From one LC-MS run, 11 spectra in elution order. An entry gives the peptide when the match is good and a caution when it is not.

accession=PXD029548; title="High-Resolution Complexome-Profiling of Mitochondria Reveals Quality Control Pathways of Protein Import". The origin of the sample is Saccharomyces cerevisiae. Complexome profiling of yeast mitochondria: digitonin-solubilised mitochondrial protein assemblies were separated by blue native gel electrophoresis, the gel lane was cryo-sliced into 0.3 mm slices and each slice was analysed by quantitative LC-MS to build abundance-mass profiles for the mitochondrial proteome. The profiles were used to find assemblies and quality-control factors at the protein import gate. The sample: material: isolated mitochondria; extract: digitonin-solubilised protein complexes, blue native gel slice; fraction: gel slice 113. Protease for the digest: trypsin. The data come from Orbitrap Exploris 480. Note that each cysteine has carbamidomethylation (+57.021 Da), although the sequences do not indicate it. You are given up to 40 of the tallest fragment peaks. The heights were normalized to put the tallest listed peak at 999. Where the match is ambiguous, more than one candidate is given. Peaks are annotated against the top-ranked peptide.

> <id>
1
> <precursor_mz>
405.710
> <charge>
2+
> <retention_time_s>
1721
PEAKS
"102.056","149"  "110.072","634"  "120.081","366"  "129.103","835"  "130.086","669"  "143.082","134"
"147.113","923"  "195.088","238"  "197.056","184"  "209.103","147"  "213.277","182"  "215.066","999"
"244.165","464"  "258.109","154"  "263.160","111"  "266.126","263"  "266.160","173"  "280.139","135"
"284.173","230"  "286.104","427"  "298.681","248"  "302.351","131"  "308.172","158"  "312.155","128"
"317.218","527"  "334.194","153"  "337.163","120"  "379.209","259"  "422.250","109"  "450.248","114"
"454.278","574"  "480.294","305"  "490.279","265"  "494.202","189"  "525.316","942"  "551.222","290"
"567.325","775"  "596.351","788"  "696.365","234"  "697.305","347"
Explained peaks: immonium H at 110.072 | y1-H2O at 129.103 | y1-NH3 at 130.086 | internal AA at 143.082 | y1 at 147.113 | internal HG at 195.088 | b2-H2O at 197.056 | internal AH at 209.103 | b2 at 215.066 | a3 at 258.109 | y5++ at 263.160 | internal AHG at 266.126 | internal AAH at 280.139 | b3 at 286.104 | y6++ at 298.681 | internal HGL at 308.172 | y3 at 317.218 | y7++ at 334.194 | internal AAHG at 337.163 | internal AHGL at 379.209 | y4 at 454.278 | b5 at 494.202 | y5 at 525.316 | b6 at 551.222 | y6 at 596.351
Best candidate: (fo)-DAAAHGLK 0.85 / other 0.15
Elemental formula: C34H55N11O12
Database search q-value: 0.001
Neutral mass: 809.405 Da

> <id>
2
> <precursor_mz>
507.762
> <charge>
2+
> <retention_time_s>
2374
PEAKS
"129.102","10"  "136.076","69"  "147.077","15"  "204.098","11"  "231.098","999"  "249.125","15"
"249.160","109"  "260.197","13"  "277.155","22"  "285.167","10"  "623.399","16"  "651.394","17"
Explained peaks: y1 at 147.077 | y2 at 204.098 | b2 at 285.167 | a6 at 623.399 | b6 at 651.394
Best candidate: RQPLGVCGQ 0.90
Elemental formula: C41H71N15O13S
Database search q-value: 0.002
Neutral mass: 1013.509 Da
Peptide ends: one end was not made by the enzyme

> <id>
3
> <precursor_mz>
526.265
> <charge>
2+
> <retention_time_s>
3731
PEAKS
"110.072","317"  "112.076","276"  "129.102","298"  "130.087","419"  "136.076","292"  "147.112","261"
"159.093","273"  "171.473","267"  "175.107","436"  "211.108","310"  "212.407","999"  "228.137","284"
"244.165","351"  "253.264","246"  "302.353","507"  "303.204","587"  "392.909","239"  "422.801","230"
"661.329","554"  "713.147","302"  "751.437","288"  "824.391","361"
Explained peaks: y1-H2O at 129.102 | y1-NH3 at 130.087 | immonium Y at 136.076 | y1 at 147.112 | immonium W at 159.093 | b2-NH3 at 211.108 | b2 at 228.137 | y2 at 303.204 | y5 at 661.329 | y6 at 824.391
Best candidate: LNYGWDK(fo)K 0.90
Elemental formula: C49H70N12O14
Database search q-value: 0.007
Neutral mass: 1050.515 Da

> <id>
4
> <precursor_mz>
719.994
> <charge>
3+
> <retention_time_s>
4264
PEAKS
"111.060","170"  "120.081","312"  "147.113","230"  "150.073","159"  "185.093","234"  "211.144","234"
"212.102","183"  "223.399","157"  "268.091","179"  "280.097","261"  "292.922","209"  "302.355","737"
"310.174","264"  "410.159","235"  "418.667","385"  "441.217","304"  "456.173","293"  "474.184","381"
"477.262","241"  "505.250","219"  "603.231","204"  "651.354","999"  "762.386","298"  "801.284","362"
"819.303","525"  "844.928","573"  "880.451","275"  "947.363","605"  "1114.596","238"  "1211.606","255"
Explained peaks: immonium F at 120.081 | y1 at 147.113 | internal PS at 185.093 | internal PL at 211.144 | y2 at 310.174 | b7++ at 410.159 | y3 at 441.217 | b4-H2O at 456.173 | b4 at 474.184 | internal PLMY at 505.250 | b5 at 603.231 | y5 at 651.354 | y6-NH3 at 762.386 | b7-H2O at 801.284 | b7 at 819.303 | y7 at 880.451 | b8 at 947.363 | y10 at 1211.606
Best candidate: (fo)-HGHNETDQPSFTQPLMYK 0.85 / other 0.15
Elemental formula: C94H136N26O31S
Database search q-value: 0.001
Neutral mass: 2156.960 Da

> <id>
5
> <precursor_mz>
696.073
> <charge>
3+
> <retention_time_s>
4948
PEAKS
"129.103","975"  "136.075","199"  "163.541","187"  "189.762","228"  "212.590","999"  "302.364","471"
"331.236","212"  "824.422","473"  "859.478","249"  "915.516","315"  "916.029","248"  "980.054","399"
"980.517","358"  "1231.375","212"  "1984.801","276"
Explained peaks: y1-H2O at 129.103 | y3 at 331.236 | y8 at 824.422 | y18++ at 915.516 | y10 at 980.517
Best candidate: KQLLRPGVTLGVGSSFDALK 0.60 / other 0.40
Neutral mass: 2085.197 Da

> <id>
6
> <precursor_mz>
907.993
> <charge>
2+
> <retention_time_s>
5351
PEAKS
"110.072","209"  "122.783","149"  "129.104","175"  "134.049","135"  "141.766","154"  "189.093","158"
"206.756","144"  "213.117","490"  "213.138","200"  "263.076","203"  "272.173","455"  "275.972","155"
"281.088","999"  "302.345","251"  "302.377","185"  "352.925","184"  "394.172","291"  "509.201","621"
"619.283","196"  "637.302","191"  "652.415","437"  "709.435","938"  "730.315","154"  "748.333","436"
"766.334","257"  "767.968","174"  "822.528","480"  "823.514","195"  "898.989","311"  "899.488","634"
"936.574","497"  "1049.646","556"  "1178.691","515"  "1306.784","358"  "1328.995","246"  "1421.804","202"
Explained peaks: immonium H at 110.072 | b2-H2O at 263.076 | y2 at 272.173 | b2 at 281.088 | b3 at 394.172 | b4 at 509.201 | b5-H2O at 619.283 | b5 at 637.302 | y6 at 652.415 | y7 at 709.435 | b6-H2O at 748.333 | b6 at 766.334 | y8 at 822.528 | p-H2O++ at 898.989 | p-NH3++ at 899.488 | y9 at 936.574 | y10 at 1049.646 | y11 at 1178.691 | y12 at 1306.784 | y13 at 1421.804
Best candidate: (fo)-HDLDKEINLGPGILPR 0.90
Elemental formula: C80H131N23O25
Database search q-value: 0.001
Neutral mass: 1813.971 Da

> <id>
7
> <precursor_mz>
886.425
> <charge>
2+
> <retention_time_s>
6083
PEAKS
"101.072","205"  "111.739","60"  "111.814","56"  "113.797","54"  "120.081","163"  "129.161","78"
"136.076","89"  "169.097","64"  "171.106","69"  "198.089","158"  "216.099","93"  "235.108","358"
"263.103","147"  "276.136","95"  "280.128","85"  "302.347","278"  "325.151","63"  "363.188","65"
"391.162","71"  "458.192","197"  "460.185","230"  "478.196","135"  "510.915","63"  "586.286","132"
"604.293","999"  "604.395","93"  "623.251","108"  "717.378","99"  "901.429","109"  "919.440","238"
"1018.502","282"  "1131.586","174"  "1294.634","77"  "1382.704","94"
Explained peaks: immonium Q at 101.072 | immonium F at 120.081 | immonium Y at 136.076 | internal QS-H2O at 198.089 | internal QS at 216.099 | a2 at 235.108 | b2 at 263.103 | internal FQ at 276.136 | y3 at 363.188 | b3 at 391.162 | internal PGSTD at 458.192 | b4-H2O at 460.185 | b4 at 478.196 | y6-H2O at 586.286 | y6 at 604.293 | b5-H2O at 623.251 | y7 at 717.378 | y9-H2O at 901.429 | y9 at 919.440 | y10 at 1018.502 | y11 at 1131.586 | y12 at 1294.634
Best candidate: DFQSYIVS(fo)SLPGSTDK 0.45 / DFQSYIVSS(fo)LPGSTDK 0.45
Neutral mass: 1770.835 Da

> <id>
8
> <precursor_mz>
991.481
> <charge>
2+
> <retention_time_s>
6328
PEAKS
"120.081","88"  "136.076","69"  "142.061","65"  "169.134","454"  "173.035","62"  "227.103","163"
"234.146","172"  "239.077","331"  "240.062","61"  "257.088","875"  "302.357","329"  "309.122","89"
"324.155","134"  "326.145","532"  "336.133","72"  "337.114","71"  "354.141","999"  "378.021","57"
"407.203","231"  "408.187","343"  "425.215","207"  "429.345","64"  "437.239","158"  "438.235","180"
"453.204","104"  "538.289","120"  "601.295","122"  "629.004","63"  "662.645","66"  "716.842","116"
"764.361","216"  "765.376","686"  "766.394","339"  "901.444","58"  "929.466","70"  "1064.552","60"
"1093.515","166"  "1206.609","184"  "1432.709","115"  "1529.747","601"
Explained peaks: immonium F at 120.081 | immonium Y at 136.076 | internal PE at 227.103 | y2 at 234.146 | b2-H2O at 239.077 | b2-NH3 at 240.062 | b2 at 257.088 | internal PPE at 324.155 | a3 at 326.145 | b3-H2O at 336.133 | b3-NH3 at 337.114 | b3 at 354.141 | a4 at 425.215 | internal PPEL at 437.239 | y4 at 438.235 | b4 at 453.204 | internal PPELT at 538.289 | y5 at 601.295 | y12++ at 716.842 | y6 at 764.361 | y13++ at 765.376 | y9 at 1093.515 | y10 at 1206.609 | y12 at 1432.709 | y13 at 1529.747
Best candidate: (fo)-NNPVPPELTLDYYGFSK 0.70 / other 0.30
Neutral mass: 1980.947 Da

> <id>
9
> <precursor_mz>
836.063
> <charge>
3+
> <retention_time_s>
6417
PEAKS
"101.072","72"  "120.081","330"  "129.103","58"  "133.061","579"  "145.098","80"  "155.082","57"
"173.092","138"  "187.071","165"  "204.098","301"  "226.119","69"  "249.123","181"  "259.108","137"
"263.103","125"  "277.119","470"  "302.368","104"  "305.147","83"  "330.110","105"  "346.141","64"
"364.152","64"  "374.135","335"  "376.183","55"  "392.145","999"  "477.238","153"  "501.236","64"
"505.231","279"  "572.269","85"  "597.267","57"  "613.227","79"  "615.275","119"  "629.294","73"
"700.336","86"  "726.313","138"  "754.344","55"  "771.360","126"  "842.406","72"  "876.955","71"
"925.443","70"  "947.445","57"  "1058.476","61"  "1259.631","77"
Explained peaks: immonium Q at 101.072 | immonium F at 120.081 | y1 at 133.061 | internal AT-CO at 145.098 | internal AT-H2O at 155.082 | internal AT at 173.092 | y2-NH3 at 187.071 | y2 at 204.098 | a2 at 249.123 | b2-H2O at 259.108 | internal FD at 263.103 | b2 at 277.119 | y3 at 305.147 | a3 at 364.152 | b3-H2O at 374.135 | y4 at 376.183 | b3 at 392.145 | a4 at 477.238 | y6-NH3 at 501.236 | b4 at 505.231 | b5-H2O at 615.275 | y10 at 947.445 | y11-NH3 at 1058.476 | y13 at 1259.631
Best candidate: (fo)-TFDLQSDANNILAQGEKDAAATAN 0.40 / other 0.60
Neutral mass: 2505.167 Da

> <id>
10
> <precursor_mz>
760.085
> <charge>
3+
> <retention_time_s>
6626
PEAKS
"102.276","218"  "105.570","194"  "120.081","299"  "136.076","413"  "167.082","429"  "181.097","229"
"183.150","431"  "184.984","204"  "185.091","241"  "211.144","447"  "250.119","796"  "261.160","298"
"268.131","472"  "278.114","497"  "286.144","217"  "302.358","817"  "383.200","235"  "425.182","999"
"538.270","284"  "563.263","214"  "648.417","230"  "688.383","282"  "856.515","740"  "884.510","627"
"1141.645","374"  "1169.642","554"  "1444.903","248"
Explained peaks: immonium F at 120.081 | immonium Y at 136.076 | internal PS-H2O at 167.082 | internal PL-CO at 183.150 | internal PS at 185.091 | internal PL at 211.144 | a2 at 250.119 | internal FL at 261.160 | b2 at 278.114 | b3 at 425.182 | b4 at 538.270 | y6 at 688.383 | y8 at 884.510 | y11 at 1169.642
Best candidate: NYFLFTPLLPSTPVGT(fo)IELK 0.30 / other 0.70
Neutral mass: 2277.233 Da

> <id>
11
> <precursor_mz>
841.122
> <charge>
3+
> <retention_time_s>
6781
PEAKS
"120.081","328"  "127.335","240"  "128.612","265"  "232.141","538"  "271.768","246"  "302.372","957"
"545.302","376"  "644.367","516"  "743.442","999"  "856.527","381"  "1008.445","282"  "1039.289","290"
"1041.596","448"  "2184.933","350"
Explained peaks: immonium F at 120.081 | y2 at 232.141 | y5 at 545.302 | y6 at 644.367 | y7 at 743.442 | y8 at 856.527 | y10 at 1041.596
Best candidate: TFSVGFNEVVASQLNAIVVVVDGR isolated at M+1 0.90
Elemental formula: C113H182N30O35
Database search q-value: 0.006
Neutral mass: 2520.344 Da (M+1 peak)